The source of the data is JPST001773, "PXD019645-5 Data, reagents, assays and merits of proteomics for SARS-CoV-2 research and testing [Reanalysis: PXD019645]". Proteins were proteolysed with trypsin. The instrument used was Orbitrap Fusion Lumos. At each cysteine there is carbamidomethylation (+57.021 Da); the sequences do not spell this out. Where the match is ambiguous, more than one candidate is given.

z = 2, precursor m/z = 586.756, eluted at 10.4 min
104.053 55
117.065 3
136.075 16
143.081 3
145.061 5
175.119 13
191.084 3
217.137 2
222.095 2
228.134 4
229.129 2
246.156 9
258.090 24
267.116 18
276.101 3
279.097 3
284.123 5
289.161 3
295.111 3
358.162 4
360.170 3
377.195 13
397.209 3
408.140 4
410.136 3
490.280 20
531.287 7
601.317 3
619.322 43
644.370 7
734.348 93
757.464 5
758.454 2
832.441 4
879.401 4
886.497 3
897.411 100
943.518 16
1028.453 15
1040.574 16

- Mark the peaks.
  734.348 y6 | 104.053 imm(M) | 619.322 y5 | 490.280 y4 | 267.116 M(ox)F-CO internal | 1028.453 y8 | 377.195 y3 | 175.119 y1 | 246.156 y2 | 145.061 b2 | 358.162 DEL internal | 601.317 y5-H2O | 410.136 M(ox)FD internal | 360.170 y3-NH3 | 117.065 a2 | 295.111 M(ox)F internal | 229.129 y2-NH3

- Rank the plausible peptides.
  1) GSM(ox)FDELMAR | 99%